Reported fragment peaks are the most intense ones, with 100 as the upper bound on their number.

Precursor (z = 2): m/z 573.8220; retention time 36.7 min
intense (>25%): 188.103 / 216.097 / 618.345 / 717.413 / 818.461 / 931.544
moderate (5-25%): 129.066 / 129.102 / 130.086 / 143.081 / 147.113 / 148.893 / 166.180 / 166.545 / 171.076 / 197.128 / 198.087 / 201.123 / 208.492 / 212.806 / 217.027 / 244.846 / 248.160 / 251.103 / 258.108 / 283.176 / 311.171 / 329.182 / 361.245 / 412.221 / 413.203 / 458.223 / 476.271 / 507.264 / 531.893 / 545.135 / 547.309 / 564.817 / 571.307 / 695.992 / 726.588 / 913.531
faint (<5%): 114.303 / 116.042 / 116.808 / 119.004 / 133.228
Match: NTLTVAADITK
Probability: 0.99
Elemental formula: C49H87N13O18; Calculated monoisotopic mass: 1145.6292 Da; Precursor mass error: +0.2 ppm; Intensity explained: 76%; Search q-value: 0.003; Source protein: 3-oxoacyl-(Acyl-carrier-protein) reductase (fabG, A0A060HK75); Measured neutral mass: 1145.629 Da; Residues the ladder does not order: N1-T2
Peak assignments:
147.11 y1 +K
248.16 y2 +T
361.25 y3 +I
476.27 y4 +D
547.31 y5 +A
618.35 y6 +A
717.41 y7 +V
818.46 y8 +T
931.54 y9 +L
216.10 b2 +NT
329.18 b3 +L
129.10 y1-H2O
130.09 y1-NH3
913.53 y9-H2O
198.09 b2-H2O
311.17 b3-H2O
412.22 b4-H2O
413.20 b4-NH3
188.10 a2
564.82 parent-H2O 2+
143.08 int AA
201.12 int TV
258.11 int AAD

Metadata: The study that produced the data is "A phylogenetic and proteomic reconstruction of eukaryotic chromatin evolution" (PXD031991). Comparative proteomics of histones and chromatin proteins across eukaryotes and archaea, to map histone post-translational modifications and reconstruct chromatin evolution. Histones were acid-extracted from diverse species and analysed by LC-MS/MS; this deposit holds a single run from Acanthamoeba castellanii. The sample: organism: Acanthamoeba castellanii; extract: acid-extracted histones. Proteolysis was carried out with trypsin. How were the spectra acquired? On Orbitrap Fusion Lumos, using HCD.